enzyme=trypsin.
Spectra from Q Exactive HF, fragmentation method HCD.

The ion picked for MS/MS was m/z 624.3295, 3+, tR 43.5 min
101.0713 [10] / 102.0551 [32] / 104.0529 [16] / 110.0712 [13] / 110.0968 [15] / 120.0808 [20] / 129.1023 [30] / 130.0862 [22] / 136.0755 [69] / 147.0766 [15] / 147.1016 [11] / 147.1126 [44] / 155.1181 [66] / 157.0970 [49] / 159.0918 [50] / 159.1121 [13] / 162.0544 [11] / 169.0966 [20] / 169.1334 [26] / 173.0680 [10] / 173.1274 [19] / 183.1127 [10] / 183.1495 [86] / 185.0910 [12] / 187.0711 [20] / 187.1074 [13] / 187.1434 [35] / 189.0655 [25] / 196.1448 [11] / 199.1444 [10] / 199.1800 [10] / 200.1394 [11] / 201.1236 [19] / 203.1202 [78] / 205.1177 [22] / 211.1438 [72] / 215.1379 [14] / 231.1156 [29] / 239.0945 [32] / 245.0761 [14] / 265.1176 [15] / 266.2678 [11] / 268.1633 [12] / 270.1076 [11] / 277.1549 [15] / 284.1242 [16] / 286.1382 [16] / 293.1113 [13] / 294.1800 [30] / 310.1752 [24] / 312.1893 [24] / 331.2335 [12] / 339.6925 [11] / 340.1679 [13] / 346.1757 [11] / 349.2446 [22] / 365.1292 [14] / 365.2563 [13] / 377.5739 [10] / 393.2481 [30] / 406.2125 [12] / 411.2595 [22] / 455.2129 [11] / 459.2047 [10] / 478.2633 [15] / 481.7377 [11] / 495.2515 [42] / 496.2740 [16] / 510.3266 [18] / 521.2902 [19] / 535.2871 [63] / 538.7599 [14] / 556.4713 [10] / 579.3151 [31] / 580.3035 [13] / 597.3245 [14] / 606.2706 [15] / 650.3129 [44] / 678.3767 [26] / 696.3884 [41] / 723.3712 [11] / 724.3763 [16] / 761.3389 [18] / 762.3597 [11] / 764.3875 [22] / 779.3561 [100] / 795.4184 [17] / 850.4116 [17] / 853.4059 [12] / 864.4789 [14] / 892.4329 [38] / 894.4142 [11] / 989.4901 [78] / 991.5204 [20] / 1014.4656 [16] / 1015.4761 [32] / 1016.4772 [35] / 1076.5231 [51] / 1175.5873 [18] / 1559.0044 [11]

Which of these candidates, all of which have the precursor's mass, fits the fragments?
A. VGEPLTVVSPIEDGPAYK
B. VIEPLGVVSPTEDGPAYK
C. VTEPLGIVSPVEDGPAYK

A, that is, VGEPLTVVSPIEDGPAYK. How many b and y ions does each candidate match? 17 for A, 6 for B and 8 for C.

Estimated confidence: secure
Interpreted peaks:
y7: 779.3561
y9: 989.4901
imm. Y: 136.0755
y5: 535.2871
y10: 1076.5231
b2: 157.0970
y1: 147.1126
y6: 650.3129
y9²⁺: 495.2515
b7: 696.3884
y8: 892.4329
imm. E: 102.0551
b6-H2O: 579.3151
int PLT-H2O: 294.1800
a2: 129.1023
b7-H2O: 678.3767
int PLT: 312.1893
y2: 310.1752
int PLTV: 411.2595
y1-NH3: 130.0862
y7-H2O: 761.3389
int PLTVV: 510.3266
y11: 1175.5873
int GEP: 284.1242
b3: 286.1382
b5: 496.2740
y4: 478.2633
y2-NH3²⁺: 147.0766
y10²⁺: 538.7599
b6: 597.3245
b9-H2O: 864.4789
int PIED: 455.2129
int DGP: 270.1076